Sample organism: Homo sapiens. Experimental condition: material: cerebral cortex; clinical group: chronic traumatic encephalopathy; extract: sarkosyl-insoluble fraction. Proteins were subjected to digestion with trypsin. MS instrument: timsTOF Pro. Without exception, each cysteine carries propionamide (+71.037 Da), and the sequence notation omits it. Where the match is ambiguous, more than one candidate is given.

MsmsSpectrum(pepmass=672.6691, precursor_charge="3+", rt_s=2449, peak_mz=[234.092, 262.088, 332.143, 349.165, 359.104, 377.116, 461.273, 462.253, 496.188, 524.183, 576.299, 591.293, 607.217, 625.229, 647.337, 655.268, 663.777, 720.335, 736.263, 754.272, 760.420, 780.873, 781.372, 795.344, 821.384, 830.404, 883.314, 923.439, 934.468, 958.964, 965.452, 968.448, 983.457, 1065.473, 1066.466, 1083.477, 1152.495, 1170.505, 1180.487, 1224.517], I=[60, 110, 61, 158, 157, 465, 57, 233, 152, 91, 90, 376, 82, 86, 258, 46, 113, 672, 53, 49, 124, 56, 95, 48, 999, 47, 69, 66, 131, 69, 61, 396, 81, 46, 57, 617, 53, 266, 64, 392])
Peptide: VAWVSHDSTVCLADADKK
How sure: firm
Modifications: only the fixed ones; Chemical formula: C87H138N24O29S; Explained intensity: 16%; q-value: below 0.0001; Protein: Actin-related protein 2/3 complex subunit 1B (ARPC1B, O15143); Protein's organism: Homo sapiens; Observed mass: 2014.985 Da
Matched peaks: 461.27 [y4], 576.30 [y5 +D], 647.34 [y6 +A], 760.42 [y7 +L], 934.47 [y8 +C], 780.87 [y14²⁺], 830.40 [y15²⁺ +V], 923.44 [y16²⁺ +W], 958.96 [y17²⁺ +A], 983.46 [b9], 965.45 [b9-H2O], 781.37 [y14²⁺+i]
Apparently also in the isolation window: CSDFTEEICR [z=2] - 349.17 [y2], 377.12 [b3], 462.25 [y3], 524.18 [b4], 591.29 [y4], 625.23 [b5], 720.34 [y5], 754.27 [b6], 821.38 [y6], 883.31 [b7], 968.45 [y7], 1083.48 [y8], 1170.51 [y9]